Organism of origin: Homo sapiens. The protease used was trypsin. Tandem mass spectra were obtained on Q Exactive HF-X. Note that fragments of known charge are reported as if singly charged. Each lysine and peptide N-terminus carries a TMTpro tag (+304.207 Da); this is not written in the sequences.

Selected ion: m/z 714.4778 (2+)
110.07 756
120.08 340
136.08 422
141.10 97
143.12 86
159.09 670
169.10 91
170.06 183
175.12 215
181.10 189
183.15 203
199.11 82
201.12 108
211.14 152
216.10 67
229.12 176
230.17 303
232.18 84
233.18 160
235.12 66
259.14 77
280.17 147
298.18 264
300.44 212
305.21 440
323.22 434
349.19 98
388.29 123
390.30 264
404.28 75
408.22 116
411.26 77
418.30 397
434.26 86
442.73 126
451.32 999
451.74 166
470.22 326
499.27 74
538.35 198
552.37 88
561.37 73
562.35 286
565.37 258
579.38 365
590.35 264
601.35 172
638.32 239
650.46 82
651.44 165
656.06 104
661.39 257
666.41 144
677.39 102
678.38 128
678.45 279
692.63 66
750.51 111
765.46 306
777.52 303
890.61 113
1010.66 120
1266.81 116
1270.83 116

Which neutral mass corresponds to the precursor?
In daltons, 1426.941, from (m/z − 1.00728) × 2.

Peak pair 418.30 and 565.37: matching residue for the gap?
Gap 147.07: phenylalanine (F), residue mass 147.07.

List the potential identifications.
1. IFLVISK: very strong, 99%

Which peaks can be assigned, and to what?
mz,ion
120.08,immonium F
305.21,intact tag
390.30,a1
418.30,b1
451.32,y1
538.35,y2
565.37,b2
650.46,a3
651.44,y3
678.45,b3
750.51,y4
777.52,b4
890.61,b5
1010.66,y6

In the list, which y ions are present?
y1, y2, y3, y4 and y6.

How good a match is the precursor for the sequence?
Error in ppm: +0.1 (calculated m/z 714.4777).

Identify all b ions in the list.
b1, b2, b3, b4 and b5.

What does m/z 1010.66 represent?
That peak, m/z 1010.66, is y6: the last 6 residues (FLVISK), charge 1+.